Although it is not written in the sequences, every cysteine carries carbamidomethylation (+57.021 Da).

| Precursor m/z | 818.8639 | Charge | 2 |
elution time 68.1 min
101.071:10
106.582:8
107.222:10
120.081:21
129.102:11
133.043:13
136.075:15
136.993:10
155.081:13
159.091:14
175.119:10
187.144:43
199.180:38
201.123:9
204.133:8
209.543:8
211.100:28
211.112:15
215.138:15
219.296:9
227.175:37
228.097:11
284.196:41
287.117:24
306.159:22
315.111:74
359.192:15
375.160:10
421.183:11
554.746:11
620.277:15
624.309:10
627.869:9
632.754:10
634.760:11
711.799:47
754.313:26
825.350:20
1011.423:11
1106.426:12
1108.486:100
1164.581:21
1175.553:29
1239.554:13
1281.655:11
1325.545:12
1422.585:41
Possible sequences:
1. TIPGCPWAFADDMR (confidence 0.99)
Precursor mass error: -2.5 ppm; Share of listed intensity explained: 58%; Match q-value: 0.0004; From protein: BTB/POZ domain-containing protein 19-like (LOC116308368, A0A6P8J4R3); Protein positions: 14-27; Measured neutral mass: 1635.713 Da
Ions assigned:
120.081  Imm-F
133.043  Imm-C(cam)
155.081  int. PG
159.091  Imm-W
175.119  y1
187.144  a2
215.138  b2
284.196  a3
306.159  y2
315.111  int. PGC
421.183  y3
554.746  y9 2+
634.760  y10 2+
711.799  y12 2+
754.313  y6
825.350  y7
1011.423  y8
1108.486  y9
1325.545  y11
1422.585  y12

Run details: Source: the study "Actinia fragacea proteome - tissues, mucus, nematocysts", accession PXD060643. This one is from Actinia fragacea. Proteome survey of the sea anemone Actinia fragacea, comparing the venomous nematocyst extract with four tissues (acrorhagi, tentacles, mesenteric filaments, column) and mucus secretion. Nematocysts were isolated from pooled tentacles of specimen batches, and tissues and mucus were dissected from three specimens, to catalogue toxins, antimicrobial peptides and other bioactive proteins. Sample details: material: nematocysts; extract: SDT buffer protein extract, trypsin digest. Proteolytic enzyme: trypsin. MS used: Q Exactive HF.